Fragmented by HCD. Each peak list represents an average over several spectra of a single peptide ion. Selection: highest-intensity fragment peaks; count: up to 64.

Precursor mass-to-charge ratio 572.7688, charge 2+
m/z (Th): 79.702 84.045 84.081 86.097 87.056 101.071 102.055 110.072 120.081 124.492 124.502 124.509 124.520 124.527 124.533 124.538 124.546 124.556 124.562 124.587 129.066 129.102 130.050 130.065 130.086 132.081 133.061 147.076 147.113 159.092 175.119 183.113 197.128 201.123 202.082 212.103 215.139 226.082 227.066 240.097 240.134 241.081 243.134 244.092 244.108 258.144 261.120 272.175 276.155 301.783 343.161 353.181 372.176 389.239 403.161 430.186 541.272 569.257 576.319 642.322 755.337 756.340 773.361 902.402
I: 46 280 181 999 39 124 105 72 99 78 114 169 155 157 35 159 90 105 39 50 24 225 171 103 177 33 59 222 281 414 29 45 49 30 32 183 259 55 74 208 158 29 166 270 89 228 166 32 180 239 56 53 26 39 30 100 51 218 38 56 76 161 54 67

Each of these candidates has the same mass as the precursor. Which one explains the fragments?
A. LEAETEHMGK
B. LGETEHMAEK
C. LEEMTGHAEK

(C)
Per candidate, the matched b and y ions number 3 for A, 2 for B and 8 for C.

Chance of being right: 0.99
Peak annotations: [(84.045, "immonium E-H2O"), (84.081, "immonium K-NH3"), (86.097, "immonium L/I"), (102.055, "immonium E"), (110.072, "immonium H"), (129.102, "y1-H2O"), (130.086, "y1-NH3"), (147.113, "y1"), (215.139, "a2"), (243.134, "b2"), (258.144, "y2-H2O"), (276.155, "y2"), (372.176, "b3"), (541.272, "y5"), (642.322, "y6"), (756.340, "y7-NH3"), (773.361, "y7"), (902.402, "y8")]